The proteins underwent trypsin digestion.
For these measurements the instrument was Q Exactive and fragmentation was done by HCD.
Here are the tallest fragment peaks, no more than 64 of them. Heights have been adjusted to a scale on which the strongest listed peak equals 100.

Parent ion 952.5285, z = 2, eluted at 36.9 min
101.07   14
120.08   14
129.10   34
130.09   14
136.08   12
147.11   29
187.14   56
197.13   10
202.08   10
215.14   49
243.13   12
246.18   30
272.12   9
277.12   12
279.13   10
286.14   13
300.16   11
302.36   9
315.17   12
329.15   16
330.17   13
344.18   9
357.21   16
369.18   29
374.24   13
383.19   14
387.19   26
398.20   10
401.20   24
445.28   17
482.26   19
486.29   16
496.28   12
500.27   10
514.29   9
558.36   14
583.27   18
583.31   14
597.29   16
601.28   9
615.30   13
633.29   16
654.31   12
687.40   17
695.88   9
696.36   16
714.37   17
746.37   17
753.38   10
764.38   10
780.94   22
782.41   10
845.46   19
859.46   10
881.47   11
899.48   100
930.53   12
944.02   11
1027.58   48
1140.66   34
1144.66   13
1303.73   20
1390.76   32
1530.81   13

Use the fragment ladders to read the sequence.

Precursor at m/z 952.5285 and 2+, hence neutral mass 1903.042 Da.

y ions: C-terminus first, starting mass water plus a proton (19.018):
y1 147.11: +128.09 = K
y2 246.18: +99.07 = V
y3 374.24: +128.06 = Q
y4 445.28: +71.04 = A
y5 558.36: +113.08 = L/I
y6 687.40: +129.04 = E
y8 899.48: +212.08 = maybe D + P; order not shown
y9 1027.58: +128.10 = K
y10 1140.66: +113.08 = L/I
y11 1303.73: +163.07 = Y
y12 1390.76: +87.03 = S
The whole peptide (MH+) lies 513.29 above the last y ion, matching an open gap

b ions: N-terminus first, starting mass one proton (1.007):
b2 215.14: +214.13 = maybe L/I + T; order not shown
b3 344.18: +129.04 = tentatively E
b4 401.20: +57.02 = G
b5 514.29: +113.09 = L/I
b7 764.38: +250.09 = maybe S + Y; order not shown
b? 1530.81: +766.43 = an open gap
Final b -> MH+ less water: 355.23 = an open gap

Together the steps give [gap 214.13][gap 129.04]GLSYLK[gap 212.08]ELAQVK, with each open stretch written as its mass. L is written for L/I.

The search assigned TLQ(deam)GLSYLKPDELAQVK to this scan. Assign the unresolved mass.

214.13: TL, 214.132 by calculation
129.04: Q(deam), 129.043 by calculation
212.08: PD, 212.080 by calculation
Its calculated mass is 1903.030 Da, and the precursor gives 1903.042.

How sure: firm, 99%
Assigned peaks: 101.07 = immonium Q; 129.10 = y1-H2O; 130.09 = y1-NH3; 136.08 = immonium Y; 147.11 = y1; 187.14 = a2; 197.13 = b2-H2O; 215.14 = b2; 243.13 = internal LQ(deam); 246.18 = y2; 300.16 = internal LQ(deam)G; 344.18 = b3; 357.21 = y3-NH3; 374.24 = y3; 383.19 = b4-H2O; 387.19 = internal Q(deam)GLS; 401.20 = b4; 445.28 = y4; 486.29 = a5; 496.28 = b5-H2O; 514.29 = b5; 558.36 = y5; 583.31 = b6-H2O; 654.31 = internal PDELAQ; 687.40 = y6; 695.88 = y12++; 746.37 = b7-H2O; 764.38 = b7; 780.94 = y14++; 845.46 = y15++; 859.46 = b8-H2O; 881.47 = y8-H2O; 899.48 = y8; 944.02 = precursor-NH3++; 1027.58 = y9; 1140.66 = y10; 1303.73 = y11; 1390.76 = y12; 1530.81 = b14